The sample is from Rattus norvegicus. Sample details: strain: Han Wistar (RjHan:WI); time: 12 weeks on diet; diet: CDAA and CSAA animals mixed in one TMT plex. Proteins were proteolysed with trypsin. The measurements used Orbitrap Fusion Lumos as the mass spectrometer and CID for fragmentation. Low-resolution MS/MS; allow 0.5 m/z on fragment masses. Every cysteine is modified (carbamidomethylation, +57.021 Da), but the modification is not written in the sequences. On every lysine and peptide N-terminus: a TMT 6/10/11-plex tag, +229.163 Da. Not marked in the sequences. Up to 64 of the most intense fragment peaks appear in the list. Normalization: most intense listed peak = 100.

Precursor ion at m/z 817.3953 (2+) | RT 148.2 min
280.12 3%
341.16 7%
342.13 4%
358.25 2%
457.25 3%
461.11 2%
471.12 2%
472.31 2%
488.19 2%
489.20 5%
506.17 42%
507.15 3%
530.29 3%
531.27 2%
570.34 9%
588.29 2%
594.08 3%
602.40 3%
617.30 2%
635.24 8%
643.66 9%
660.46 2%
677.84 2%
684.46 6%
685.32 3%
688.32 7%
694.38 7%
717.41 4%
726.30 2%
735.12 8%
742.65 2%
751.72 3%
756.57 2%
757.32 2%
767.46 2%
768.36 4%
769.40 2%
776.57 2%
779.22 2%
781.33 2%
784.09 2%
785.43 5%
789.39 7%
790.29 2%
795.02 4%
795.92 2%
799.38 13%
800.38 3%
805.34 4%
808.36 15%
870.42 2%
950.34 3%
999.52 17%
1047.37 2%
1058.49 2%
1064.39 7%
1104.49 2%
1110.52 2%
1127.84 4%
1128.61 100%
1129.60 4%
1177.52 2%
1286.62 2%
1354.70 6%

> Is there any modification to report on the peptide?
No modification to report.

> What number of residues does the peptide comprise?
It has 12 residues.

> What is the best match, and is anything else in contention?
QVINEGEEPENF, almost certain, 99%

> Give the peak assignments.
y2 280.12 | b2 457.25 | y4-NH3 489.20 | y4 506.17 | y4 iso1 507.15 | b3 570.34 | y5 635.24 | b4 684.46 | b4 iso1 685.32 | a5 785.43 | precursor-H2O++ 808.36 | y8 950.34 | b7 999.52 | y9 1064.39 | b8 1128.61 | b8 iso1 1129.60 | b10 1354.70